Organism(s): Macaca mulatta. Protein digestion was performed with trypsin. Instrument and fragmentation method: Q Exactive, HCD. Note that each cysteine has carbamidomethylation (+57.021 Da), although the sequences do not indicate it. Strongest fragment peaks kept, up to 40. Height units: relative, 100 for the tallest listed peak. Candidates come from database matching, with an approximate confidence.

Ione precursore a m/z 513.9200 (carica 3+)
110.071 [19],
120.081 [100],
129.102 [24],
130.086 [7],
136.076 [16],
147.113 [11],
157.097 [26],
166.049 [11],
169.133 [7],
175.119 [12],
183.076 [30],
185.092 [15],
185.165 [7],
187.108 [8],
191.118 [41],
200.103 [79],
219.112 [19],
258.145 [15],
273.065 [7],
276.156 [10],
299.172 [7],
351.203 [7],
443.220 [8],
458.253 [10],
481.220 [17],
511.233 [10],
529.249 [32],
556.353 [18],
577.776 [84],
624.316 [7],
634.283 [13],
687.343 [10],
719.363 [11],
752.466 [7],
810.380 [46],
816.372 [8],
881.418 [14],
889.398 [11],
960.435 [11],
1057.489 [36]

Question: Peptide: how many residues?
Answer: 14 residues long.

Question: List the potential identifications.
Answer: AQVSPPASDMLHMR
Probability correct: 99%

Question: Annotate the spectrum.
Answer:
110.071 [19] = H immonium,
120.081 [100] = unassigned,
129.102 [24] = unassigned,
130.086 [7] = unassigned,
136.076 [16] = unassigned,
147.113 [11] = unassigned,
157.097 [26] = SP-CO internal,
166.049 [11] = unassigned,
169.133 [7] = unassigned,
175.119 [12] = y1,
183.076 [30] = b2-NH3,
185.092 [15] = SP internal,
185.165 [7] = unassigned,
187.108 [8] = VS internal,
191.118 [41] = unassigned,
200.103 [79] = b2,
219.112 [19] = unassigned,
258.145 [15] = unassigned,
273.065 [7] = unassigned,
276.156 [10] = unassigned,
299.172 [7] = b3,
351.203 [7] = unassigned,
443.220 [8] = y3,
458.253 [10] = unassigned,
481.220 [17] = unassigned,
511.233 [10] = unassigned,
529.249 [32] = y9^2,
556.353 [18] = unassigned,
577.776 [84] = y10^2,
624.316 [7] = unassigned,
634.283 [13] = unassigned,
687.343 [10] = y5,
719.363 [11] = unassigned,
752.466 [7] = unassigned,
810.380 [46] = unassigned,
816.372 [8] = unassigned,
881.418 [14] = unassigned,
889.398 [11] = y7,
960.435 [11] = y8,
1057.489 [36] = y9
Another precursor seems to contribute: FAGEICGFK (2+, m/z 514.75): y1 147.113, b2 219.112, y3 351.203, y4 511.233, y5 624.316, y7 810.380, y8 881.418